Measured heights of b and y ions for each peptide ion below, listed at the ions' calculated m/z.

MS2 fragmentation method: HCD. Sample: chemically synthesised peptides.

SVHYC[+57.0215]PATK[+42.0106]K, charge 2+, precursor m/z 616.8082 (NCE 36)
m/z=147.113, I=23 y1
m/z=187.108, I=4 b2
m/z=317.218, I=56 y2
m/z=324.167, I=100 b3
m/z=372.660, I=1 b6^2
m/z=418.266, I=37 y3
m/z=487.230, I=23 b4
m/z=489.303, I=9 y4
m/z=523.758, I=58 y8^2
m/z=573.292, I=2 y9^2
m/z=586.356, I=89 y5
m/z=647.261, I=27 b5
m/z=744.313, I=1 b6
m/z=746.387, I=41 y6
m/z=815.350, I=6 b7
m/z=909.450, I=37 y7
m/z=916.398, I=3 b8
m/z=1046.509, I=9 y8

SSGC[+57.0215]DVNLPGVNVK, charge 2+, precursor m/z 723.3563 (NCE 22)
m/z=147.113, I=5 y1
m/z=175.071, I=2 b2
m/z=246.181, I=4 y2
m/z=360.224, I=15 y3
m/z=392.123, I=5 b4
m/z=507.150, I=9 b5
m/z=516.314, I=4 y5
m/z=606.219, I=13 b6
m/z=607.814, I=5 y11^2
m/z=613.367, I=100 y6
m/z=636.324, I=10 y12^2
m/z=679.840, I=2 y13^2
m/z=720.262, I=7 b7
m/z=726.451, I=17 y7
m/z=833.346, I=33 b8
m/z=840.494, I=41 y8
m/z=930.399, I=1 b9
m/z=939.562, I=11 y9
m/z=1054.589, I=12 y10
m/z=1086.488, I=6 b11
m/z=1200.531, I=2 b12
m/z=1271.641, I=2 y12
m/z=1299.600, I=2 b13

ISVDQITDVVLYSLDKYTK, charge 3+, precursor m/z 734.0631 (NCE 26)
m/z=147.113, I=9 y1
m/z=201.123, I=50 b2
m/z=248.160, I=4 y2
m/z=300.192, I=1 b3
m/z=411.224, I=4 y3
m/z=415.219, I=10 b4
m/z=427.735, I=2 y7^2
m/z=509.266, I=3 y8^2
m/z=539.319, I=9 y4
m/z=543.277, I=6 b5
m/z=565.808, I=3 y9^2
m/z=615.342, I=4 y10^2
m/z=654.346, I=5 y5
m/z=656.361, I=5 b6
m/z=664.877, I=4 y11^2
m/z=722.390, I=14 y12^2
m/z=767.430, I=4 y6
m/z=772.914, I=46 y13^2
m/z=829.456, I=40 y14^2
m/z=854.462, I=15 y7
m/z=872.436, I=4 b8
m/z=893.485, I=34 y15^2
m/z=950.999, I=97 y16^2
m/z=971.504, I=5 b9
m/z=1000.533, I=76 y17^2
m/z=1017.525, I=17 y8
m/z=1044.049, I=100 y18^2
m/z=1070.573, I=9 b10
m/z=1130.609, I=15 y9
m/z=1183.657, I=2 b11
m/z=1229.678, I=12 y10
m/z=1328.746, I=4 y11
m/z=1443.773, I=3 y12
m/z=1544.821, I=9 y13
m/z=1546.836, I=1 b14
m/z=1657.905, I=1 y14

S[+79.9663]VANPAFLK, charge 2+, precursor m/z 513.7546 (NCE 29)
m/z=147.113, I=9 y1
m/z=260.197, I=7 y2
m/z=267.074, I=8 b2
m/z=288.181, I=6 y5^2
m/z=338.111, I=4 b3
m/z=345.203, I=2 y6^2
m/z=380.721, I=2 y7^2
m/z=407.265, I=11 y3
m/z=478.302, I=4 y4
m/z=575.355, I=80 y5
m/z=689.398, I=69 y6
m/z=760.435, I=100 y7
m/z=859.504, I=8 y8

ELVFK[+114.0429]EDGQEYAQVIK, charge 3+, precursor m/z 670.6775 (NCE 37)
m/z=147.113, I=67 y1
m/z=243.134, I=100 b2
m/z=260.197, I=59 y2
m/z=342.202, I=16 b3
m/z=359.265, I=36 y3
m/z=487.324, I=40 y4
m/z=558.361, I=70 y5
m/z=721.424, I=78 y6
m/z=761.381, I=21 y12^2
m/z=834.915, I=7 y13^2
m/z=850.467, I=59 y7
m/z=978.525, I=10 y8
m/z=1035.547, I=37 y9
m/z=1150.574, I=48 y10
m/z=1279.616, I=50 y11

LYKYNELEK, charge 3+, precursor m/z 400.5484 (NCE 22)
m/z=147.113, I=4 y1
m/z=276.155, I=2 y2
m/z=277.155, I=2 b2
m/z=389.239, I=5 y3
m/z=406.203, I=2 b6^2
m/z=462.245, I=28 y7^2
m/z=462.745, I=14 b7^2
m/z=518.282, I=3 y4
m/z=543.777, I=100 y8^2
m/z=632.325, I=3 y5
m/z=795.388, I=20 y6
m/z=811.398, I=2 b6

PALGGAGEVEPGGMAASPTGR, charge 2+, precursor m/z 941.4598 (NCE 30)
m/z=169.097, I=21 b2
m/z=282.181, I=9 b3
m/z=339.203, I=3 b4
m/z=396.224, I=2 b5
m/z=430.241, I=11 y4
m/z=467.261, I=10 b6
m/z=517.273, I=10 y5
m/z=588.310, I=5 y6
m/z=653.325, I=17 b8
m/z=659.347, I=6 y7
m/z=752.394, I=13 b9
m/z=790.388, I=2 y8
m/z=881.436, I=19 b10
m/z=904.431, I=2 y10
m/z=1001.483, I=100 y11
m/z=1130.526, I=40 y12
m/z=1229.594, I=23 y13
m/z=1358.637, I=7 y14
m/z=1415.658, I=21 y15
m/z=1486.695, I=8 y16
m/z=1543.717, I=5 y17
m/z=1600.738, I=12 y18
m/z=1713.823, I=2 y19

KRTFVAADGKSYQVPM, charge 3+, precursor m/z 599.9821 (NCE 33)
m/z=150.058, I=3 y1
m/z=247.111, I=100 y2
m/z=285.203, I=1 b2
m/z=346.180, I=2 y3
m/z=352.216, I=1 b6^2
m/z=445.248, I=1 b8^2
m/z=533.319, I=2 b4
m/z=537.806, I=3 b10^2
m/z=581.322, I=3 b11^2
m/z=632.388, I=5 b5
m/z=662.854, I=4 b12^2
m/z=703.425, I=4 b6
m/z=726.883, I=16 b13^2
m/z=774.462, I=5 b7
m/z=776.418, I=22 b14^2
m/z=889.489, I=8 b8
m/z=946.510, I=3 b9
m/z=1074.605, I=3 b10

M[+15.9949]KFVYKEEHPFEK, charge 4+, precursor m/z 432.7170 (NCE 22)
m/z=147.113, I=5 y1
m/z=260.642, I=100 y4^2
m/z=261.641, I=4 b4^2
m/z=276.138, I=3 b2
m/z=329.171, I=3 y5^2
m/z=343.173, I=1 b5^2
m/z=348.510, I=3 y8^3
m/z=393.693, I=4 y6^2
m/z=402.865, I=5 y9^3
m/z=403.530, I=24 b9^3
m/z=423.224, I=10 y3
m/z=435.881, I=2 b10^3
m/z=458.214, I=7 y7^2
m/z=471.741, I=4 b7^2
m/z=484.904, I=12 b11^3
m/z=520.277, I=22 y4
m/z=522.274, I=25 b4
m/z=527.608, I=6 y12^3
m/z=527.918, I=20 b12^3
m/z=536.263, I=5 b8^2
m/z=603.793, I=9 y9^2
m/z=604.792, I=53 b9^2
m/z=657.336, I=1 y5
m/z=685.338, I=3 b5
m/z=786.378, I=3 y6
m/z=915.421, I=2 y7

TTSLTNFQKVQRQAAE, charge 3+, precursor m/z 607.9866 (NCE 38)
m/z=148.060, I=33 y1
m/z=203.103, I=66 b2
m/z=219.098, I=18 y2
m/z=290.135, I=7 y3
m/z=403.219, I=3 b4
m/z=418.193, I=3 y4
m/z=465.262, I=9 y8^2
m/z=529.291, I=9 y9^2
m/z=574.294, I=40 y5
m/z=602.825, I=18 y10^2
m/z=659.847, I=16 y11^2
m/z=702.353, I=88 y6
m/z=710.371, I=42 y12^2
m/z=766.913, I=10 y13^2
m/z=801.421, I=100 y7
m/z=802.431, I=36 b14^2
m/z=810.429, I=26 y14^2
m/z=860.952, I=5 y15^2
m/z=929.516, I=75 y8
m/z=1057.575, I=49 y9
m/z=1204.643, I=26 y10
m/z=1318.686, I=17 y11
m/z=1419.734, I=9 y12

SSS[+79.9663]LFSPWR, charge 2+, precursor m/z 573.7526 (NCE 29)
m/z=175.071, I=13 b2
m/z=175.119, I=8 y1
m/z=342.070, I=6 b3
m/z=346.679, I=4 y5^2
m/z=361.198, I=3 y2
m/z=458.251, I=50 y3
m/z=545.283, I=100 y4
m/z=692.352, I=93 y5
m/z=805.436, I=20 y6
m/z=972.434, I=8 y7